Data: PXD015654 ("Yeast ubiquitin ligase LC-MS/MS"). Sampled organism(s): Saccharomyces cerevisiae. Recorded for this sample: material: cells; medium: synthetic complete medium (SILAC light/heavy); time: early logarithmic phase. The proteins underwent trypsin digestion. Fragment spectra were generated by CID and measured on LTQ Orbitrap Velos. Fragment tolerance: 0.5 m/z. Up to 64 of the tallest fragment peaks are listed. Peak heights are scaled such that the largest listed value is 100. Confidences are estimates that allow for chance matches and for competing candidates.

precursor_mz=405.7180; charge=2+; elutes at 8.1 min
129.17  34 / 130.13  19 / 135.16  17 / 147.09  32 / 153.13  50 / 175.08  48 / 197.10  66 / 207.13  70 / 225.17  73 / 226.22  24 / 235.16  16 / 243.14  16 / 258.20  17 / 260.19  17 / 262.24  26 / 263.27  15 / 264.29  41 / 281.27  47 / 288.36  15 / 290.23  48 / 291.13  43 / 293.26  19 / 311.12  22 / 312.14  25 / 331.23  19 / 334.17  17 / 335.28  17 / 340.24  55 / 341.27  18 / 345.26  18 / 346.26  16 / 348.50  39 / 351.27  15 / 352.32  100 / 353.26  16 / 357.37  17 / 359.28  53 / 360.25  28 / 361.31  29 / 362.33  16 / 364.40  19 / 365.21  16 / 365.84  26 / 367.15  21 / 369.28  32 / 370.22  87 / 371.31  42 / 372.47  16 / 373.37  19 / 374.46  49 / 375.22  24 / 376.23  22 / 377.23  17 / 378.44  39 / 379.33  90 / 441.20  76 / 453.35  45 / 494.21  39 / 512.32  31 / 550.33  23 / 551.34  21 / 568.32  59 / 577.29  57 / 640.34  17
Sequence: ELDTAQK(+6.02) - almost certain
Mods: a heavy SILAC label on K7; Elemental formula: C27[13C]6H57N9O14; Monoisotopic mass: 809.4226 Da; Share of listed intensity explained: 25%; Bonds covered: 5 of 6; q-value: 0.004; Observed mass: 809.421 Da; Order not shown by the fragments: E1-L2
Peak annotations: 153.13: y1 | 281.27: y2 | 352.32: y3 | 453.35: y4 | 568.32: y5 | 243.14: b2 | 135.16: y1-H2O | 550.33: y5-H2O | 225.17: b2-H2O | 340.24: b3-H2O | 512.32: b5-H2O | 640.34: b6-H2O | 353.26: y3 M+1